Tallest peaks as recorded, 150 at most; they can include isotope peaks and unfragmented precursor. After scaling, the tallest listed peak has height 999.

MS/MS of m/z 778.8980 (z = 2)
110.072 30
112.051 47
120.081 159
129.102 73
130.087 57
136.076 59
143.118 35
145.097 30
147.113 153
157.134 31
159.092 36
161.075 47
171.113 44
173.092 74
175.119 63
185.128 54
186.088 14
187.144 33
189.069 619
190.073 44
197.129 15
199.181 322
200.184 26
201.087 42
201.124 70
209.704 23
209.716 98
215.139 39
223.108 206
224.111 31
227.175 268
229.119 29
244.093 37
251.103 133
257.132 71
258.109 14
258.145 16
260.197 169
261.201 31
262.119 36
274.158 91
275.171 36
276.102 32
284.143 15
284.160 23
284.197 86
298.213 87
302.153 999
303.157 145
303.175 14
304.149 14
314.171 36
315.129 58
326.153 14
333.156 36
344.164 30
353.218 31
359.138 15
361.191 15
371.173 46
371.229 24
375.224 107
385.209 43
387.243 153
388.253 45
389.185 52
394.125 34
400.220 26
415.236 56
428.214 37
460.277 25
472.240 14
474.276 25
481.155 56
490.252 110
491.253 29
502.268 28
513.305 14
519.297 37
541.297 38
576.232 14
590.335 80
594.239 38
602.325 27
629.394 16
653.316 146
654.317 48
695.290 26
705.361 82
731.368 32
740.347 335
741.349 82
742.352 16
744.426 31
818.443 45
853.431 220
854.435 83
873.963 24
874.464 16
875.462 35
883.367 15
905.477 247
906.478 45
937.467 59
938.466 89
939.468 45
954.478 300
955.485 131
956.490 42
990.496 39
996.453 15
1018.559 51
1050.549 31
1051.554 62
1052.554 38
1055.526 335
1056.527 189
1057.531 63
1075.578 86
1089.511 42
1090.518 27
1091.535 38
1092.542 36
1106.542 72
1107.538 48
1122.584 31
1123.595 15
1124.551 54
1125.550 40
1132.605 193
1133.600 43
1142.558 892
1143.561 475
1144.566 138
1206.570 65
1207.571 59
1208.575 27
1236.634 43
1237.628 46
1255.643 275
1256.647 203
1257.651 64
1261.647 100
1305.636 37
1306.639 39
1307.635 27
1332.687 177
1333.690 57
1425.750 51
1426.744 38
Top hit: MGLLSTTLSYDDLK [50%]; else MGLLSTTLSYDDIK [50%]
Marked peaks under the best match: 129.102 y1-H2O; 130.087 y1-NH3; 136.076 immonium Y; 143.118 int GL-CO; 147.113 y1; 161.075 a2; 171.113 int GL; 187.144 int TL-CO; 189.069 b2; 190.073 b2 iso1; 197.129 int TL-H2O; 199.181 int LL-CO; 200.184 int LL-CO iso1; 201.124 int LS; 215.139 int TL; 223.108 int SY-CO; 224.111 int SY-CO iso1; 227.175 int LL; 229.119 int DL; 251.103 int SY; 260.197 y2; 261.201 y2 iso1; 274.158 a3; 284.143 b3-H2O; 284.197 int GLL; 302.153 b3; 303.157 b3 iso1; 371.229 int GLLS; 375.224 y3; 387.243 a4; 394.125 int YDD; 415.236 b4; 472.240 y4-H2O; 474.276 a5; 481.155 int SYDD; 490.252 y4; 491.253 y4 iso1; 502.268 b5; 653.316 y5; 654.317 y5 iso1; 740.347 y6; 741.349 y6 iso1; 742.352 y6 iso2; 853.431 y7; 854.435 y7 iso1; 954.478 y8; 955.485 y8 iso1; 956.490 y8 iso2; 1055.526 y9; 1056.527 y9 iso1; 1057.531 y9 iso2; 1124.551 y10-H2O; 1125.550 y10-H2O iso1; 1142.558 y10; 1143.561 y10 iso1; 1144.566 y10 iso2; 1237.628 y11-H2O; 1255.643 y11; 1256.647 y11 iso1; 1257.651 y11 iso2; 1425.750 y13; 1426.744 y13 iso1
Likely interfering peptide: TAFNALSQFDAELK, 2+, precursor 777.89. Ions: 173.092 b2; 460.277 y4; 705.361 b7; 937.467 y8; 1050.549 y9

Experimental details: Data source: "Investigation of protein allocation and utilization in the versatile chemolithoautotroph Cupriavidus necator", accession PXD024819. The sample originates from Cupriavidus necator H16. The sample: strain: H16 (DSM 428); genome: GCA_000009285.2; material: whole cells; setting: chemostat steady state; medium: minimal medium, ammonium limitation (fructose carbon source); dilution rate: 0.25 per hour. Enzymatic digestion was performed using trypsin. Instrument = Q Exactive HF; fragmentation = HCD.